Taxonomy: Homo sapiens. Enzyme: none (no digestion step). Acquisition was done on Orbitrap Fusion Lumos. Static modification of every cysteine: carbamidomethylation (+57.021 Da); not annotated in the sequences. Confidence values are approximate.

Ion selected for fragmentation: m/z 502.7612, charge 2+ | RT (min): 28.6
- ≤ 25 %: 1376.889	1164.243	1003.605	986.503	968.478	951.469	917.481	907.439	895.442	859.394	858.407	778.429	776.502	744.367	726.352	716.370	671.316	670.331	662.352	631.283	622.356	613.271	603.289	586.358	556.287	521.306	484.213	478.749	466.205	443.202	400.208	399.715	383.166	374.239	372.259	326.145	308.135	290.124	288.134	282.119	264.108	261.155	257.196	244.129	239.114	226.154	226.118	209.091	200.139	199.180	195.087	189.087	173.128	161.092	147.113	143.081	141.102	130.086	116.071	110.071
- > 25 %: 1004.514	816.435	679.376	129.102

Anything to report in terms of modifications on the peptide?
Negative.

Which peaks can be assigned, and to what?
y_1 = 147.113 | y_2 = 261.155 | y_3 = 374.239 | y_4 = 521.306 | y_5 = 622.356 | y_6 = 679.376 | y_7 = 816.435 | y_8 = 917.481 | b_2 = 189.087 | b_3 = 326.145 | b_4 = 383.166 | b_5 = 484.213 | b_6 = 631.283 | b_7 = 744.367 | b_8 = 858.407 | y_1-18 = 129.102 | y_1-17 = 130.086 | y_2-17 = 244.129 | y_6-17 = 662.352 | y_7-18^2 = 399.715 | y_7-17^2 = 400.208 | b_3-18 = 308.135 | b_5-18 = 466.205 | b_6-18 = 613.271 | b_7-18 = 726.352 | a_2 = 161.092 | a_6 = 603.289 | a_7 = 716.370 | parent = 1004.514 | int(HG) = 195.087 | int(TH) = 239.114 | int(HGTF) = 443.202 | Imm-H = 110.071

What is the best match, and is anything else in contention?
STHGTFLNK
How sure: 99%

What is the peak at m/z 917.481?
The annotation at m/z 917.481 is y_8, which stands for the last 8 residues (THGTFLNK), charge 1+.

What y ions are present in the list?
y1, y2, y3, y4, y5, y6, y7 and y8.

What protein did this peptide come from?
Kanadaptin (SLC4A1AP, Q9BWU0), residues 184 to 192.

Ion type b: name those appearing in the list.
b2, b3, b4, b5, b6, b7 and b8.